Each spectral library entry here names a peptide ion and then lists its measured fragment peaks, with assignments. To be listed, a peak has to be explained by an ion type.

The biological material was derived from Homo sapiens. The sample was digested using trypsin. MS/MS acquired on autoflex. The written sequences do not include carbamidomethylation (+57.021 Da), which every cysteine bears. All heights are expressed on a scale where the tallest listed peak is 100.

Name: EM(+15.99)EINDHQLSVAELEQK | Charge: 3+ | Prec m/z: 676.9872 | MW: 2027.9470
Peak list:
[242.149, 13] internal-QL
[258.141, 13] y2-NH3
[277.086, 17] b2
[388.121, 20] b3-H2O
[495.193, 24] internal-NDHQ
[498.700, 17] b8-NH3²⁺
[507.202, 14] b8²⁺
[517.307, 15] y4
[598.745, 15] b10-NH3²⁺
[633.978, 13] y16³⁺
[646.338, 39] y5
[670.991, 34] p-H2O³⁺
[698.857, 20] y12²⁺
[717.377, 100] y6
[747.354, 17] y13-NH3²⁺
[755.878, 53] y13²⁺
[812.411, 56] y14²⁺
[816.446, 29] y7
[868.434, 16] y15-NH3²⁺
[876.949, 19] y15²⁺
[903.473, 82] y8
[995.379, 17] b8-H2O
Confidence: 99%